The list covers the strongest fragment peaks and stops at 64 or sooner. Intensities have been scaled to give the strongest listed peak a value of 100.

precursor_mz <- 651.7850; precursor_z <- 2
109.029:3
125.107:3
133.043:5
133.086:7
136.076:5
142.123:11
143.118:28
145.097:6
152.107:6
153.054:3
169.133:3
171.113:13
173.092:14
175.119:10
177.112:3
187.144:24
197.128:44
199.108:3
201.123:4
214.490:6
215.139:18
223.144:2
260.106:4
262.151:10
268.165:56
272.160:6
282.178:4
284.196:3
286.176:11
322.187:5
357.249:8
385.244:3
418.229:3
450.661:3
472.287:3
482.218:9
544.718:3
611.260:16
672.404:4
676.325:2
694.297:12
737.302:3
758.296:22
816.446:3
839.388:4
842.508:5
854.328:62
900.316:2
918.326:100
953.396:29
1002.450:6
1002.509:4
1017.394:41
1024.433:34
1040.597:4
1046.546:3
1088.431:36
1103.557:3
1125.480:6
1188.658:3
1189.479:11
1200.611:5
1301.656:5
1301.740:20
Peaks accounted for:
133.043,imm. C(cam)
143.118,int AV-CO
145.097,int TA-CO
171.113,int AV
173.092,int TA
175.119,y1
187.144,a2
197.128,b2-H2O
215.139,b2
260.106,int VC[Carbamidomethyl]
268.165,b3-H2O
272.160,int TAV
286.176,b3
322.187,y2
357.249,a4
385.244,b4
450.661,y6-H2O²⁺
482.218,y3
544.718,y8²⁺
611.260,y4
694.297,y5-CH4SO
758.296,y5
854.328,y6-CH4SO
900.316,y6-H2O
918.326,y6
953.396,y7-CH4SO
1017.394,y7
1024.433,y8-CH4SO
1088.431,y8
1125.480,y9-CH4SO
1189.479,y9
Suggested sequence: LTAVC[Carbamidomethyl]M[Oxidation]EC[Carbamidomethyl]FR (99%)
Theoretical neutral mass: 1301.5567 Da; Precursor error: -0.9 ppm; Cleavages seen: 9 of 9; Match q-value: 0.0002; Protein match: Thymidine kinase, cytosolic (TK1, P04183); Position in protein: 149-158; Protein's organism: Homo sapiens; Precursor neutral mass: 1301.555 Da; Order not fixed by the main ion series: none

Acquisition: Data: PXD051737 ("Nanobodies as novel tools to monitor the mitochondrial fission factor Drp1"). Biological source: Homo sapiens. Peptides were generated by digestion with trypsin. Mass spectrometer: Q Exactive HF. Multiply charged fragments may be listed at their singly charged m/z, since the data were charge-deconvoluted.